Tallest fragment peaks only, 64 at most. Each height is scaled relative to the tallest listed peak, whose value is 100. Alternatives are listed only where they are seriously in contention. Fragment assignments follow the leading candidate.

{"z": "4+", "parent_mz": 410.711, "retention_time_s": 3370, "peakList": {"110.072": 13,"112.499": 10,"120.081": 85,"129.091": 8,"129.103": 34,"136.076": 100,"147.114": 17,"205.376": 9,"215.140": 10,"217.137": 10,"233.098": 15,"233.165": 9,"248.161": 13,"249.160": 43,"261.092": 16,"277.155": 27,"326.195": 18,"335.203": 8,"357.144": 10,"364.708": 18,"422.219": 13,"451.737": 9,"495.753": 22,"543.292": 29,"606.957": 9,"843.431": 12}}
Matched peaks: 147.114 is y1+ +K; 248.161 is y2+ +T; 543.292 is y5+ +TGH; 364.708 is y7++ +GK; 843.431 is y8+ +D; 422.219 is y8++; 495.753 is y9++ +F; 277.155 is b2+ +YL; 129.103 is y1-H2O+; 249.160 is a2+; 233.098 is internal ME-CO; 261.092 is internal ME; 110.072 is H immonium; 120.081 is F immonium; 136.076 is Y immonium
Candidate peptides:
#1 YLMELFDGKTGHTK (tentative, 50%)
#2 YIMELFDGKTGHTK (tentative, 50%)
These differ only by I and L, which have the same mass.
Precursor neutral mass: 1638.815 Da

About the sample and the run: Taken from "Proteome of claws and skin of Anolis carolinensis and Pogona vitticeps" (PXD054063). The study covers Anolis carolinensis and Pogona vitticeps. Sample conditions: material: back skin. Proteins were subjected to digestion with trypsin. Tandem mass spectra were obtained on Orbitrap Exploris 480 by means of HCD fragmentation.